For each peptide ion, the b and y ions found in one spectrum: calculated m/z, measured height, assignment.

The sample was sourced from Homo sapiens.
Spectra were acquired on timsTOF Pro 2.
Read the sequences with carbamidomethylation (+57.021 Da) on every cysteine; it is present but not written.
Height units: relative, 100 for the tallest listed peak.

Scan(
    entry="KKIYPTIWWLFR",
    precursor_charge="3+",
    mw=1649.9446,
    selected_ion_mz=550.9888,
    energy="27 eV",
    masses=np.array([435.271, 322.187, 621.351, 807.430, 731.445, 844.529, 515.808, 1030.608, 533.345, 920.514]),
    heights=np.array([100, 70, 59, 57, 50, 46, 39, 39, 25, 21]),
    ion=["y3", "y2", "y4", "y5", "b6", "b7", "b8^2", "b8", "b4", "y6"]
)

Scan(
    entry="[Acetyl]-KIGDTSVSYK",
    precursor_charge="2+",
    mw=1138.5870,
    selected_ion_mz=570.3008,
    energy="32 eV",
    masses=np.array([583.309, 397.208, 684.356, 969.489, 856.405, 799.383]),
    heights=np.array([100, 75, 59, 34, 18, 16]),
    ion=["y5", "y3", "y6", "y9", "y8", "y7"]
)

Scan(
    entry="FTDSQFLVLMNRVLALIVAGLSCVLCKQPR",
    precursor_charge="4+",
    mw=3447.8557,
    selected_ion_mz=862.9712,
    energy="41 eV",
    masses=np.array([999.074, 801.440, 1317.677, 694.860, 744.395, 1305.742, 1487.782, 528.325, 272.172, 925.006]),
    heights=np.array([100, 77, 71, 66, 54, 36, 36, 34, 20, 16]),
    ion=["y18^2", "y6", "y11", "y12^2", "y13^2", "y23^2", "y13", "y4", "y2", "b16^2"]
)

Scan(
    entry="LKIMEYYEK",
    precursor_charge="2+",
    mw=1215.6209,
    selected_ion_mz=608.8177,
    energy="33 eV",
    masses=np.array([602.282, 439.219, 975.449, 862.365, 355.270, 731.325, 778.417]),
    heights=np.array([100, 93, 82, 73, 56, 53, 22]),
    ion=["y4", "y3", "y7", "y6", "b3", "y5", "b6"]
)

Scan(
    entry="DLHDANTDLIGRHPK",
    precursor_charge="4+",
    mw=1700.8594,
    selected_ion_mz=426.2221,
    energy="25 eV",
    masses=np.array([297.677, 410.761, 468.275, 366.177, 481.204, 354.219, 666.284, 244.166, 707.431, 594.347, 552.241, 820.515]),
    heights=np.array([100, 82, 76, 70, 70, 49, 44, 35, 35, 15, 14, 14]),
    ion=["y5^2", "y7^2", "y8^2", "b3", "b4", "y6^2", "b6", "y2", "y6", "y5", "b5", "y7"]
)

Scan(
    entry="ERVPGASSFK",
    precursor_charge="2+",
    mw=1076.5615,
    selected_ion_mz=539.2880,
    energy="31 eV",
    masses=np.array([539.282, 482.272, 792.425, 596.304, 693.357, 931.463, 385.219, 610.331, 784.395, 286.151, 539.294]),
    heights=np.array([100, 89, 72, 66, 50, 39, 38, 37, 37, 29, 14]),
    ion=["y5", "b4", "y8", "y6", "y7", "b9", "b3", "b6", "b8", "b2", "b5"]
)

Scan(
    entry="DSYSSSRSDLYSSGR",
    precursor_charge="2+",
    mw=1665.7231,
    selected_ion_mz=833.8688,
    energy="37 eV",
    masses=np.array([319.172, 1261.533, 985.386, 884.411, 1492.619]),
    heights=np.array([100, 54, 38, 33, 14]),
    ion=["y3", "b11", "b9", "y8", "b14"]
)

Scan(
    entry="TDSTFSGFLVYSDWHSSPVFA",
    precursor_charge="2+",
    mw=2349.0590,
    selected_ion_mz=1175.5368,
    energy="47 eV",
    masses=np.array([552.230, 956.436, 930.447, 1055.504, 1295.569, 843.352, 1132.506, 1507.722, 433.245, 1394.638, 744.367, 696.284]),
    heights=np.array([100, 82, 69, 69, 60, 42, 42, 42, 40, 38, 22, 18]),
    ion=["b5", "b9", "y8", "b10", "y11", "b8", "y10", "y13", "y4", "y12", "y7", "b7"]
)

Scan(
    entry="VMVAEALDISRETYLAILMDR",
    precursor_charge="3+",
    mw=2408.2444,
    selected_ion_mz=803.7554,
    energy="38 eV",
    masses=np.array([904.982, 530.264, 1090.075, 1040.541, 831.476, 534.270, 1005.022, 848.440, 401.222, 690.869, 330.185, 1155.595, 231.116, 601.301, 421.186, 647.354, 714.385, 940.501, 1314.672, 994.539, 829.412, 718.392, 790.927]),
    heights=np.array([100, 76, 63, 58, 57, 54, 53, 47, 46, 45, 41, 41, 39, 37, 32, 28, 28, 28, 24, 23, 21, 13, 11]),
    ion=["y15^2", "b5", "y19^2", "y18^2", "y7", "y4", "y17^2", "y14^2", "b4", "y11^2", "b3", "y20^2", "b2", "b6", "y3", "y5", "b7", "y16^2", "b12", "y8", "b8", "y6", "y13^2"]
)

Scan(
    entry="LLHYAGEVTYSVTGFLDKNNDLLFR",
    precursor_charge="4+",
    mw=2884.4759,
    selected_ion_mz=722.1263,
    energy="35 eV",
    masses=np.array([510.285, 392.703, 527.298, 883.467, 548.355, 784.399, 598.335, 655.356, 776.910, 891.468, 364.234, 1134.590, 1002.015, 726.386, 442.237, 1234.610, 717.867, 322.187, 624.341, 777.425, 984.515, 951.491, 492.761, 869.960, 1552.812, 826.444, 1147.578, 697.875, 1019.563]),
    heights=np.array([100, 92, 92, 88, 65, 64, 62, 59, 53, 53, 52, 52, 47, 40, 39, 38, 34, 32, 31, 31, 31, 28, 26, 26, 25, 24, 24, 17, 11]),
    ion=["y8^2", "b7^2", "b4", "b8", "y4", "b7", "b5", "b6", "y13^2", "y7", "b3", "y9", "y17^2", "y12^2", "b8^2", "b11", "b13^2", "y2", "y10^2", "y6", "b9", "y16^2", "b9^2", "y15^2", "y13", "y14^2", "b10", "y11^2", "y8"]
)

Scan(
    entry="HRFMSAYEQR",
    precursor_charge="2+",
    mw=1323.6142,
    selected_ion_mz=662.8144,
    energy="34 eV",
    masses=np.array([303.178, 753.353, 666.321, 1150.510, 294.167, 893.409, 659.308, 1031.462, 730.345, 884.393, 1022.451]),
    heights=np.array([100, 80, 65, 48, 43, 43, 41, 22, 20, 19, 19]),
    ion=["y2", "y6", "y5", "b9", "b2", "b7", "b5", "y8", "b6", "y7", "b8"]
)

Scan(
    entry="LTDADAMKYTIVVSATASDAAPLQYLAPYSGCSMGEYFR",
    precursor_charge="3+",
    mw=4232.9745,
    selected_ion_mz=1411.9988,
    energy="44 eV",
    masses=np.array([964.919, 1105.506, 1407.131, 1299.144, 1391.204, 1453.588, 1355.686, 1524.625, 1673.305, 727.297, 485.251, 1193.471, 671.315, 1217.612, 1421.734, 1048.514]),
    heights=np.array([100, 87, 68, 67, 67, 65, 56, 54, 44, 41, 40, 36, 17, 17, 17, 16]),
    ion=["y16^2", "y19^2", "y26^2", "b25^2", "b27^2", "y12", "b26^2", "y13", "b32^2", "y12^2", "y3", "y10", "y5", "b24^2", "b13", "b21^2"]
)